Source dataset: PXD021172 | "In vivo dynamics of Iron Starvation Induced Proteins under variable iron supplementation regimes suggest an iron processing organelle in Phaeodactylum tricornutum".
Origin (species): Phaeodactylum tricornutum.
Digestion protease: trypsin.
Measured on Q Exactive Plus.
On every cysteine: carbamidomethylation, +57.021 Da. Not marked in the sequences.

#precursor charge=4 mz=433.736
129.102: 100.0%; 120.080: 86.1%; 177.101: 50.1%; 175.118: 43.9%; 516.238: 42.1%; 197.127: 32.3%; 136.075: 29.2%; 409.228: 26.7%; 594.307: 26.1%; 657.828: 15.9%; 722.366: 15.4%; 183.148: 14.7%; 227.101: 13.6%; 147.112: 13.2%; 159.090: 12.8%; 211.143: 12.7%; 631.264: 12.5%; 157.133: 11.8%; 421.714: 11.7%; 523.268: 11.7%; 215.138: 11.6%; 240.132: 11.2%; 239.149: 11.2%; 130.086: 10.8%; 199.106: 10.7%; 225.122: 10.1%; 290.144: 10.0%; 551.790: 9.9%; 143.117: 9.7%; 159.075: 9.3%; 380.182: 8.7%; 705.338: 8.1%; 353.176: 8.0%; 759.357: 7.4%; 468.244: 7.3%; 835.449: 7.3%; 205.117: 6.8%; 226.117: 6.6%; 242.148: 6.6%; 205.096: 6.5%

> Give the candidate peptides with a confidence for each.
  GFQKPEPLLQANPHR (almost certain, 99%)

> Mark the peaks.
175.12 = y1, 409.23 = y3, 205.12 = y3++, 523.27 = y4, 594.31 = y5, 722.37 = y6, 835.45 = y7, 205.10 = b2, 705.34 = y6-NH3, 353.18 = y6-NH3++, 177.10 = a2, 120.08 = imm F